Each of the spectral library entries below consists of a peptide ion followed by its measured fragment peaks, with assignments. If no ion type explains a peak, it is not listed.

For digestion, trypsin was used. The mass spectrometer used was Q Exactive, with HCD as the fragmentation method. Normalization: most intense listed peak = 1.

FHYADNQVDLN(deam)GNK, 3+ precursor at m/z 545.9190
| 110.071 | 0.45 | <imm. H>
| 120.081 | 0.17 | <imm. F>
| 129.102 | 0.64 | <y1-H2O>
| 130.086 | 0.23 | <y1-NH3>
| 136.076 | 0.37 | <imm. Y>
| 147.113 | 0.43 | <y1>
| 257.140 | 0.13 | <a2>
| 285.134 | 0.64 | <b2>
| 318.177 | 0.49 | <y3>
| 365.649 | 0.13 | <b6-H2O++>
| 366.145 | 0.16 | <b6-NH3++>
| 374.655 | 0.20 | <b6++>
| 448.196 | 0.56 | <b3>
| 487.193 | 0.16 | <int. HYAD>
| 519.234 | 0.12 | <b4>
| 634.260 | 0.40 | <b5>
| 661.314 | 1.00 | <y6>
| 748.304 | 0.19 | <b6>
| 760.382 | 0.27 | <y7>
| 876.360 | 0.24 | <b7>
Estimated confidence: near certain, 98%

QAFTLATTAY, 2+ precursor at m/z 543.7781
| 120.081 | 0.38 | <imm. F>
| 136.076 | 0.64 | <imm. Y>
| 182.081 | 1.00 | <y1>
| 183.076 | 0.06 | <b2-NH3>
| 200.103 | 0.10 | <b2>
| 253.118 | 0.26 | <y2>
| 302.149 | 0.08 | <int. AFT-H2O>
| 320.159 | 0.07 | <int. AFT>
| 330.143 | 0.07 | <b3-NH3>
| 347.169 | 0.07 | <b3>
| 430.206 | 0.09 | <b4-H2O>
| 431.192 | 0.14 | <b4-NH3>
| 433.244 | 0.05 | <int. AFTL>
| 561.303 | 0.15 | <b5>
| 614.333 | 0.17 | <b6-H2O>
| 615.318 | 0.09 | <b6-NH3>
| 632.330 | 0.08 | <b6>
| 715.372 | 0.06 | <b7-H2O>
Estimated confidence: near certain, 99%

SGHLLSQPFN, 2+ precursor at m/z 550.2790
| 110.071 | 0.71 | <imm. H>
| 120.081 | 0.98 | <imm. F>
| 133.061 | 1.00 | <y1>
| 264.108 | 0.15 | <b3-H2O>
| 280.129 | 0.30 | <y2>
| 282.119 | 0.79 | <b3>
| 353.183 | 0.18 | <b7-H2O++>
| 360.153 | 0.15 | <y3-NH3>
| 367.206 | 0.14 | <a4>
| 377.183 | 0.59 | <y3>
| 395.202 | 0.72 | <b4>
| 480.293 | 0.20 | <a5>
| 508.287 | 0.73 | <b5>
| 577.307 | 0.29 | <b6-H2O>
| 595.319 | 0.31 | <b6>
| 705.372 | 0.44 | <b7-H2O>
| 706.359 | 0.21 | <b7-NH3>
| 723.381 | 0.89 | <b7>
Estimated confidence: near certain, 99%